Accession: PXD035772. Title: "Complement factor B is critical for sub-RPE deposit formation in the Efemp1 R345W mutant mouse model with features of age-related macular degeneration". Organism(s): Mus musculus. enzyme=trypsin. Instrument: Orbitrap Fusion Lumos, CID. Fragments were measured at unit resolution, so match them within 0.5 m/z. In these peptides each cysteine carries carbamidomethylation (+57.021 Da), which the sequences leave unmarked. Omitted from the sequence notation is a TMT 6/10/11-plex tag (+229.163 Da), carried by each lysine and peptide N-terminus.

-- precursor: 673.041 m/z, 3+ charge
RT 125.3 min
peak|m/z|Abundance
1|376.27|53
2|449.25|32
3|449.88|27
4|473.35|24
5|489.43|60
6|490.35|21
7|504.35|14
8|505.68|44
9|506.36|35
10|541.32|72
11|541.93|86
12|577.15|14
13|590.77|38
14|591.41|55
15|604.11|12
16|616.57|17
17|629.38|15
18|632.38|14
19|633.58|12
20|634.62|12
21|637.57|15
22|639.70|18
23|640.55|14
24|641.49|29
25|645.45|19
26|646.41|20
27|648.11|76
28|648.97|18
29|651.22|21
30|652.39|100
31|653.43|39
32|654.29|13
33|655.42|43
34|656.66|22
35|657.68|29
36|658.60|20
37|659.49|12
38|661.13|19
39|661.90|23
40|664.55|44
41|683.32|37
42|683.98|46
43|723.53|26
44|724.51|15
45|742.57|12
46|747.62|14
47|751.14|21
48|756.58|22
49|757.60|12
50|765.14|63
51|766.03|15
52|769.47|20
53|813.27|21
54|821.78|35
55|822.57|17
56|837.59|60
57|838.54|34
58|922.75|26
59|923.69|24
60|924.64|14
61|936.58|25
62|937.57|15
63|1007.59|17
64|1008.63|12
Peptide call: unidentified
Observed mass: 2016.101 Da